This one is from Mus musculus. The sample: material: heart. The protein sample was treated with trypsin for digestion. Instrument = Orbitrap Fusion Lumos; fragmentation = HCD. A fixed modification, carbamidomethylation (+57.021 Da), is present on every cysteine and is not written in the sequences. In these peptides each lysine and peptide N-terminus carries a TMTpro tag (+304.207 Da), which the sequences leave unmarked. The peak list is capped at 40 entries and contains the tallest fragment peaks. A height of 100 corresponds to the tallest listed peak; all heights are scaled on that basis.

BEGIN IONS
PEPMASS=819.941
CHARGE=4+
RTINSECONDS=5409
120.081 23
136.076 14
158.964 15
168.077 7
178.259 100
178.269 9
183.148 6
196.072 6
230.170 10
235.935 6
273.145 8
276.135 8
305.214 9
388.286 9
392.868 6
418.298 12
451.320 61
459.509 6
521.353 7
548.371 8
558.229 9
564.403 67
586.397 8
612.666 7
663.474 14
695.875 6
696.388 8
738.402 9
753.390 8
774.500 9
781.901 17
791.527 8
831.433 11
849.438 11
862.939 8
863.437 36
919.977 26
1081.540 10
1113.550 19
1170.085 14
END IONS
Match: IYDM(+15.99)DKDGYISNGELFQVLK
ID confidence: strong
Modifications: oxidation on M4; Calculated monoisotopic mass: 3275.7570 Da; Bond coverage: 13 of 19; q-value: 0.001; Order taken from the database: Y2-D3, M4-K6, S11-E14
Annotation:
m/z 120.081: immonium F
m/z 136.076: immonium Y
m/z 276.135: internal-FQ
m/z 305.214: whole tag
m/z 418.298: b1
m/z 451.320: y1
m/z 564.403: y2
m/z 663.474: y3
m/z 695.875: b6^2
m/z 696.388: b3
m/z 753.390: b7^2
m/z 774.500: y4-NH3
m/z 781.901: b8^2
m/z 791.527: y4
m/z 863.437: b9^2
m/z 919.977: b10^2
m/z 1113.550: b14^2
m/z 1170.085: b15^2